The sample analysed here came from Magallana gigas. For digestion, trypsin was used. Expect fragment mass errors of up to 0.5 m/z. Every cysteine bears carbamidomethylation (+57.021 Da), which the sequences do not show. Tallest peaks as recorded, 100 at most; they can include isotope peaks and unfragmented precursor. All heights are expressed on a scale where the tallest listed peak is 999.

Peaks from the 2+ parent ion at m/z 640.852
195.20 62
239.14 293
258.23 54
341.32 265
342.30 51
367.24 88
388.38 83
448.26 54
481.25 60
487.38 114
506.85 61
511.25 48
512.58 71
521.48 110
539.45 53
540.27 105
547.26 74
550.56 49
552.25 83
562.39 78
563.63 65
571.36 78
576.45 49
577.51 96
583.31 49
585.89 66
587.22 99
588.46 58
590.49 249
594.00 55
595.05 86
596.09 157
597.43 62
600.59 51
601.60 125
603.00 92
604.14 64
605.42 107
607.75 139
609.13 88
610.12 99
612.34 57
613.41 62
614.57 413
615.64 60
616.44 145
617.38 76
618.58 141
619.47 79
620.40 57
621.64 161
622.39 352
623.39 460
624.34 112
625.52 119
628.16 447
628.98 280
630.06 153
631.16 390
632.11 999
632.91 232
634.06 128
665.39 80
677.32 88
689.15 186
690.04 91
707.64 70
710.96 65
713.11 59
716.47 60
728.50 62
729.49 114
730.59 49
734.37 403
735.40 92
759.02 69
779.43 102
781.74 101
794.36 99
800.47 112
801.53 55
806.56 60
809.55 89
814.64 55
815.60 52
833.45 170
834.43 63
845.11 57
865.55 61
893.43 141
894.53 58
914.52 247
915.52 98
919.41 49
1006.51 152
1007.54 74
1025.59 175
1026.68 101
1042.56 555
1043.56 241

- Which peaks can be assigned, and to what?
  239.14 -> b2 | 258.23 -> y2-17 | 367.24 -> b3 | 388.38 -> y3 | 481.25 -> b4 | 487.38 -> y4 | 552.25 -> b5 | 590.49 -> y10^2 | 616.44 -> y5 | 617.38 -> y5 iso1 | 632.11 -> parent-18^2 | 665.39 -> b6 | 729.49 -> y6 | 730.59 -> y6 iso1 | 794.36 -> b7 | 800.47 -> y7 | 801.53 -> y7 iso1 | 893.43 -> b8 | 894.53 -> b8 iso1 | 914.52 -> y8 | 915.52 -> y8 iso1 | 1006.51 -> b9 | 1007.54 -> b9 iso1 | 1025.59 -> y9-17 | 1026.68 -> y9-17 iso1 | 1042.56 -> y9 | 1043.56 -> y9 iso1

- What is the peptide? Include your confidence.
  {"THQNAIEVIQK": "99%"}

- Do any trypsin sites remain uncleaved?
  None present.

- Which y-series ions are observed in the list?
  y3, y4, y5, y6, y7, y8, y9 and y10.

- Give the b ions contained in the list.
  b2, b3, b4, b5, b6, b7, b8 and b9.

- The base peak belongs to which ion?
  You are looking at parent-18^2 at m/z 632.11, which corresponds to the whole peptide after loss of water.